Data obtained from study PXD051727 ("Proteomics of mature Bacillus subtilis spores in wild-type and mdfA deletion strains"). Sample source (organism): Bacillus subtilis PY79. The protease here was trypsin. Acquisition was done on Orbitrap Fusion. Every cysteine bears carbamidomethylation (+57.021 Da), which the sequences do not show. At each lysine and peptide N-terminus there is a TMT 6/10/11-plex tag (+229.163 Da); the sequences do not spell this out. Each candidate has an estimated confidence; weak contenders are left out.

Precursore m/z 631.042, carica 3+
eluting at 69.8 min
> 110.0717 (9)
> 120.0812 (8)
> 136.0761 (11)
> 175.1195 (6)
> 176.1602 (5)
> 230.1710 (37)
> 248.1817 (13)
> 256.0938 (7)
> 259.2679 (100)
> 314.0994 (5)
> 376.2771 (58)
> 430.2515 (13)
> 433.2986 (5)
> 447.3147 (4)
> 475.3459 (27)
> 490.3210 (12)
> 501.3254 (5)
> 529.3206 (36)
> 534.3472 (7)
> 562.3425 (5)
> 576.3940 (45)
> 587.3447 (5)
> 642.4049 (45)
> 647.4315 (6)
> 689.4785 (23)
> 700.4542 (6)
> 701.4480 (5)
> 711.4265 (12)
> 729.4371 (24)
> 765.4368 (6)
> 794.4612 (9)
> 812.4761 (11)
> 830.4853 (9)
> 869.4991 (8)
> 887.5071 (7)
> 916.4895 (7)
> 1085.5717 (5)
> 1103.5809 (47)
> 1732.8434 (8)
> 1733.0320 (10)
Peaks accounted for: y1+ (376.28) | y2+ (475.35) | y3+ (576.39) | y4+ (689.48) | b2+ (430.25) | b3+ (529.32) | b4+ (642.40) | b5+ (729.44) | b6+ (830.49) | b7+ (887.51) | b9+ (1103.58) | b5-H2O+ (711.43) | b6-H2O+ (812.48) | b7-H2O+ (869.50) | b9-H2O+ (1085.57) | a3+ (501.33) | cleaved tag (230.17)
Putative peptide: AEVLSTGTDVLTVK - high, 99%
Formula: C78[13C]8H149N17[15N]2O27 | Calculated mass: 1890.1079 Da | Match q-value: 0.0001 | Protein match: Fructose-1,6-bisphosphatase class 3 (fbp, Q45597) | Protein positions: 590-603 | Species: Bacillus subtilis